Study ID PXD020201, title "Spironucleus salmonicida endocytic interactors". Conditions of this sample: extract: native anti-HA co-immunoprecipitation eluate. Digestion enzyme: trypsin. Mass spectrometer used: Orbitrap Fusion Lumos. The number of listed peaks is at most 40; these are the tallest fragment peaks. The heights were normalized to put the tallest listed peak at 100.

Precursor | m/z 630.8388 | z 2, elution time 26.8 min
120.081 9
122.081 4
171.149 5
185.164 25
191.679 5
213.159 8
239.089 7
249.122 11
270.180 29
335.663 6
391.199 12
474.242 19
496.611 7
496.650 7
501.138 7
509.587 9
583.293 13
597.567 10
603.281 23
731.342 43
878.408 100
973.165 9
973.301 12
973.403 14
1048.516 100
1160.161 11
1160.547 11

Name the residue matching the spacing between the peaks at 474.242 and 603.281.
The residue matching the gap of 129.039 is glutamate (E), residue mass 129.043.

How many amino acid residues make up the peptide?
It has 11 residues.

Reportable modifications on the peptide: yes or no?
Negative.

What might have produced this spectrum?
LVGIFQEANNR, probability 0.99

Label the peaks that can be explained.
120.08 is immonium F, 185.16 is a2, 213.16 is b2, 270.18 is b3, 474.24 is y4, 603.28 is y5, 731.34 is y6, 878.41 is y7, 1048.52 is y9

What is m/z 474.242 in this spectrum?
m/z 474.242 is assigned as y4, that is, the last 4 residues (ANNR), charge 1+.

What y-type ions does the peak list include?
y4, y5, y6, y7 and y9.

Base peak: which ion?
The peak at m/z 878.408 is the ion y7, which here means the last 7 residues (FQEANNR), charge 1+.

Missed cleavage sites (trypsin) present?
Missed cleavages: none.